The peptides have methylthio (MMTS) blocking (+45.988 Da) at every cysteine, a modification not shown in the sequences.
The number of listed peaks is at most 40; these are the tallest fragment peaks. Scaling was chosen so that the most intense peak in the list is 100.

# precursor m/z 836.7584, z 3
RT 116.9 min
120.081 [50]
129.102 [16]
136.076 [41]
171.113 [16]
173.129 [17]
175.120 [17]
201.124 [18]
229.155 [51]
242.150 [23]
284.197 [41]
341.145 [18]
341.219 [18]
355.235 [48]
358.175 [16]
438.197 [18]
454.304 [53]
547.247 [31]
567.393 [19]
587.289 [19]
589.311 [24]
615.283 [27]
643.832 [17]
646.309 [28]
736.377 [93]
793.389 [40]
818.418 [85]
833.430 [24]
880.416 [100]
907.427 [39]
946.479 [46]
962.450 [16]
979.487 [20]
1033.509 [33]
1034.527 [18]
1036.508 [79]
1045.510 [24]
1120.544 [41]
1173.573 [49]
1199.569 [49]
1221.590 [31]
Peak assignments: y1 (175.120), y4 (547.247), y6 (793.389), y7 (880.416), y8 (979.487), y9 (1036.508), y10 (1199.569), y15²⁺ (907.427), b2 (171.113), b3 (284.197), b4 (355.235), b5 (454.304), b6 (567.393), y8-NH3 (962.450), LQ internal (242.150), VLQ internal (341.219), PIM(+15.99)QE internal (615.283), imm. F (120.081), imm. Y (136.076)
Best match: GIIAVLQPIM(+15.99)QEYGVSFVNEER (90%)
Mods: oxidation on M10; Molecular formula: C112H178N28O35S; Intensity explained: 51%; Backbone bonds with an ion: 13 of 21; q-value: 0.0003; Taxon: Rattus norvegicus; Measured neutral mass: 2507.253 Da; Order not fixed by the main ion series: G1-I2, P8-E12, F17-V18, N19-E21

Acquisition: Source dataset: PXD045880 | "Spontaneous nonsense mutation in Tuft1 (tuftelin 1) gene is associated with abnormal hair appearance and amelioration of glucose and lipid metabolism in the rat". The sample derives from Rattus norvegicus. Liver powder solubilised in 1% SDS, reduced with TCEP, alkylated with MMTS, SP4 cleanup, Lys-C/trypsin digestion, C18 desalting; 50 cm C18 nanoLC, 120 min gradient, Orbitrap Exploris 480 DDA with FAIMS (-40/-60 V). Experimental condition: strain: BXH6 recombinant inbred; material: liver; genotype: Tuft1 nonsense mutant. Protease for the digest: trypsin. Recorded with HCD fragmentation (instrument: Orbitrap Exploris 480).